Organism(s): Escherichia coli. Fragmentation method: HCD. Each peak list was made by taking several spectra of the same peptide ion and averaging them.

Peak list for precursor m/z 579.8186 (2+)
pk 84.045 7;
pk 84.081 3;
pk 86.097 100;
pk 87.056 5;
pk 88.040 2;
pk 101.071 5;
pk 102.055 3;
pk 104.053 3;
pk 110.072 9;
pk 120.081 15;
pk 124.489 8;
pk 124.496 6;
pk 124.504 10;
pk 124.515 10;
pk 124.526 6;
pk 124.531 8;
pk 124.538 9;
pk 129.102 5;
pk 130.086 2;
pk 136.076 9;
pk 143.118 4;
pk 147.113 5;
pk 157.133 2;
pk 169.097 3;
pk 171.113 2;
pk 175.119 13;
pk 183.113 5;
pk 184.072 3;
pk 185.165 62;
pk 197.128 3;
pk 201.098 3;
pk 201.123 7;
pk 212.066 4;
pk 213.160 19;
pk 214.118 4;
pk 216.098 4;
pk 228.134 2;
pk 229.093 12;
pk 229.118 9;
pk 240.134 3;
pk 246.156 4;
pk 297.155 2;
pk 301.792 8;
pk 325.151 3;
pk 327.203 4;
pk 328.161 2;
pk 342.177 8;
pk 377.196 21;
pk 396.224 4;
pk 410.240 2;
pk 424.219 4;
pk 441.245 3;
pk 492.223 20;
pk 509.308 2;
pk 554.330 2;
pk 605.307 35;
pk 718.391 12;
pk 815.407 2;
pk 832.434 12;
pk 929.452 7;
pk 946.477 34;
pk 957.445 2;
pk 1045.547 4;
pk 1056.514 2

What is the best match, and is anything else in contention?
LVNNLLDMAR (0.99)

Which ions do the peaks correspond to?
175.119 y1 | 246.156 y2 | 377.196 y3 | 492.223 y4 | 605.307 y5 | 718.391 y6 | 832.434 y7 | 946.477 y8 | 1045.547 y9 | 213.160 b2 | 327.203 b3 | 441.245 b4 | 554.330 b5 | 815.407 y7-NH3 | 929.452 y8-NH3 | 424.219 b4-NH3 | 185.165 a2 | 201.098 int(NN-CO) | 201.123 int(LD-CO) | 214.118 int(VN) | 228.134 int(NL) | 229.093 int(NN) | 229.118 int(LD) | 328.161 int(VNN) | 342.177 int(NNL) | 86.097 immonium L/I | 87.056 immonium N | 88.040 immonium D | 104.053 immonium M

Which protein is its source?
Sensor protein KdpD (kdpD, P21865), residues 717 to 726.